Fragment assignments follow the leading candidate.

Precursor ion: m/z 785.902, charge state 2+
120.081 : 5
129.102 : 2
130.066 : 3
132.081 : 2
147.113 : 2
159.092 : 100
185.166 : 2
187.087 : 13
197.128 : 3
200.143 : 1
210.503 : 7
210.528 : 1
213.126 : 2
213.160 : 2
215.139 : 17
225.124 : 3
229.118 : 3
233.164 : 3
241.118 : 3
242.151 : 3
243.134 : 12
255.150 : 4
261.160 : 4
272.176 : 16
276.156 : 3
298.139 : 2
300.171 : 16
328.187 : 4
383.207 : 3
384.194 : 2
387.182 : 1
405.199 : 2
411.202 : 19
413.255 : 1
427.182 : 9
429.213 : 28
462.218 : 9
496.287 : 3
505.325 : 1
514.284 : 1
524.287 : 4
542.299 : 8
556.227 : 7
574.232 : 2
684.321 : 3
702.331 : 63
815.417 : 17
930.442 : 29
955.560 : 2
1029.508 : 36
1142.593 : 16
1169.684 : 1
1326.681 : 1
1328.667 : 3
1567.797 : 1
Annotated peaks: 147.113 (y1); 276.156 (y2); 405.199 (y3); 462.218 (y4); 702.331 (y6); 815.417 (y7); 930.442 (y8); 1029.508 (y9); 1142.593 (y10); 1328.667 (y11); 243.134 (b2); 429.213 (b3); 542.299 (b4); 129.102 (y1-H2O); 387.182 (y3-H2O); 684.321 (y6-H2O); 225.124 (b2-H2O); 411.202 (b3-H2O); 524.287 (b4-H2O); 215.139 (a2); 185.166 (int LV-CO); 213.160 (int LV); 229.118 (int DI); 241.118 (int PE[+14.0157]); 272.176 (int LW-CO); 298.139 (int PE[+14.0157]G); 300.171 (int LW); 328.187 (int LVD); 413.255 (int LWL); 427.182 (int PE[+14.0157]GE); 556.227 (int PE[+14.0157]GEE); 159.092 (Imm-W)
Peptide call: ELWLVDIPE[+14.0157]GEEK
How sure: 0.85
Runners-up: none close
Modified residues: methylation on E9 | Elemental formula: C72H111N15O24 | Theoretical neutral mass: 1569.7926 Da | Intensity explained: 86% | Bond coverage: 10 of 12 | Protein match: Probable 6-phospho-beta-glucosidase (licH, P46320) | Order not fixed by the main ion series: E1-L2, P8-E9

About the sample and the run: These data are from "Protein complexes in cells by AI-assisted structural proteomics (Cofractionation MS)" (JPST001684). The biological material was derived from Bacillus subtilis subsp. subtilis str. 168. Recorded for this sample: strain: 168. The sample was digested using trypsin. The instrument in this experiment was Q Exactive.